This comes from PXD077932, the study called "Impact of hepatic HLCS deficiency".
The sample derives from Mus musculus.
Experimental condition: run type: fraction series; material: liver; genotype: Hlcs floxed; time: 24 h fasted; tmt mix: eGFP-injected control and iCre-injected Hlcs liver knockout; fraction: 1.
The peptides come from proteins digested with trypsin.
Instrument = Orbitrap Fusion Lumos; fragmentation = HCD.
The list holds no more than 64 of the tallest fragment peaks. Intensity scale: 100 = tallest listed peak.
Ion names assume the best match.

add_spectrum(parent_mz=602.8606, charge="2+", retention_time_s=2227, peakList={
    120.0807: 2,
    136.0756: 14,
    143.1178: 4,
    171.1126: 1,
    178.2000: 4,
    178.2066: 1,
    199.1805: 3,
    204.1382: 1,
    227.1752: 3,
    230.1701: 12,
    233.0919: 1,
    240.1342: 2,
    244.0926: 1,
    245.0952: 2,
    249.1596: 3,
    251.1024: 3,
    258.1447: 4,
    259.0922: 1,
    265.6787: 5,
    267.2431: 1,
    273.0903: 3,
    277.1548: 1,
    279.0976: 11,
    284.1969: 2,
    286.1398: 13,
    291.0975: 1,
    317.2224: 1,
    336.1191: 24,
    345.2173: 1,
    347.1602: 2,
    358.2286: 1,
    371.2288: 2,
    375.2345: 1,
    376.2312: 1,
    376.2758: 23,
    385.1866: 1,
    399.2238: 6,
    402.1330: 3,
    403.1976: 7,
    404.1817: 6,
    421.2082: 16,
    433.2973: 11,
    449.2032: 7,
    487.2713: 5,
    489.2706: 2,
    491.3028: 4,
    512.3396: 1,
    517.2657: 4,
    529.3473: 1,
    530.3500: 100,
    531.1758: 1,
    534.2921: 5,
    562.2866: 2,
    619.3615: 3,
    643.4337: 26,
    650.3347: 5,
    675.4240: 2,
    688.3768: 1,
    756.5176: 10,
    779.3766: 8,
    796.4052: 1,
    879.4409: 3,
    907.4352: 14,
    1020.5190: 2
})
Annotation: 530.3500 is y3, 643.4337 is y4, 336.1191 is b3, 376.2758 is y1, 421.2082 is a4, 136.0756 is imm(Y), 286.1398 is internal DGI, 230.1701 is cleaved tag, 433.2973 is y2, 279.0976 is b2, 756.5176 is y5, 449.2032 is b4, 399.2238 is internal DGII, 534.2921 is a5, 143.1178 is internal GI-CO, 199.1805 is internal II-CO, 227.1752 is internal II, 251.1024 is a2, 284.1969 is internal GII, 562.2866 is b5, 512.3396 is y3-H2O, 171.1126 is internal GI
Assignment: YDGIILPGK[TMT6plex]
Reliability: confident, 99%
Not ruled out: none close
Calculated mass: 1203.7066 Da
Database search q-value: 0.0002
Precursor neutral mass: 1203.707 Da
Residues whose order the peaks leave open: Y1-D2